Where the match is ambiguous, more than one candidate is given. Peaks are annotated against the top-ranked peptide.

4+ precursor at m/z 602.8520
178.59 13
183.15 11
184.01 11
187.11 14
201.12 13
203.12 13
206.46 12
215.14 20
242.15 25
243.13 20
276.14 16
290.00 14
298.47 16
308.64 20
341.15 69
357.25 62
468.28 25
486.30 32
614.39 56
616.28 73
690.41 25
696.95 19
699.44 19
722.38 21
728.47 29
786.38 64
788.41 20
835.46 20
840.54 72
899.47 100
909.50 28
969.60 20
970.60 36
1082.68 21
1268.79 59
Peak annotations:
y3 +PIK	357.25
y4 +E	486.30
y5 +K	614.39
y8 +EII	969.60
y9 +L	1082.68
y11 +SV	1268.79
b2 +M(ox)K	276.14
b5 +PQD	616.28
b5++	308.64
b7 +IG	786.38
b8 +I	899.47
y4-H2O	468.28
y12-NH3++	690.41
internal-SV	187.11
internal-LE-CO	215.14
internal-IQ	242.15
internal-LE	243.13
internal-PQD	341.15
Best candidate: M(ox)KPQDIGIIQSVLEIIKEPIK
Posterior probability: 0.99
Not ruled out: none
Mods: oxidation on M1
Elemental formula: C109H190N26O32S
Calculated monoisotopic mass: 2407.3760 Da
Precursor error: +1.2 ppm
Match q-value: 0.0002

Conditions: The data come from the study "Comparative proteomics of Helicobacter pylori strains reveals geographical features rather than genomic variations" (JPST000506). Sample conditions: organism: Helicobacter pylori. Protease used: trypsin.